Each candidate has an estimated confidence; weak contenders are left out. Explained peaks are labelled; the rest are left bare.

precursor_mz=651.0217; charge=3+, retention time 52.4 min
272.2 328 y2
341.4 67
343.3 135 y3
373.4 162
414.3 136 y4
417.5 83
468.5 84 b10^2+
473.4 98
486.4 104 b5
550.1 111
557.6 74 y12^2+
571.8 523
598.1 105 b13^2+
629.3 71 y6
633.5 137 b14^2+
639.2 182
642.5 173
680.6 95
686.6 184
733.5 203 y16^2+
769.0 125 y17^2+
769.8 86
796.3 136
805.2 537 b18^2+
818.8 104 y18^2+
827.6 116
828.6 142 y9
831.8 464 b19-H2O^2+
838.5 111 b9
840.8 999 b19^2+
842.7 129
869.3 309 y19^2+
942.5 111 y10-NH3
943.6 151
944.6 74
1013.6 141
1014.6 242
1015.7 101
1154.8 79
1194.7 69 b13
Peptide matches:
#1 TLTVAPIAAPGMAAGSQAAPR, probability 99%
Modified residues: none | Elemental formula: C84H143N25O26S | Error: +3.9 ppm | Explained intensity: 60% | Bonds covered: 13 of 20 | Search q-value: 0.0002 | Species: Acidithiobacillus caldus | Measured neutral mass: 1950.043 Da | Residues the ladder does not order: T1-L2, P6-A9, G11-M12, S16-Q17, P20-R21

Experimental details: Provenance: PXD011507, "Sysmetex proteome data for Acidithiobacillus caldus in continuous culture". Source organism: Acidithiobacillus caldus. Sample conditions: strain: DSM 8584; genome: GCF_000175575.2; setting: axenic continuous culture, 38 °C; medium: Mackintosh basal salt medium with 5 mM potassium tetrathionate, pH 2.0. Proteins were digested with trypsin. Instrument: LTQ Orbitrap Elite, CID. Fragment tolerance: 0.5 m/z.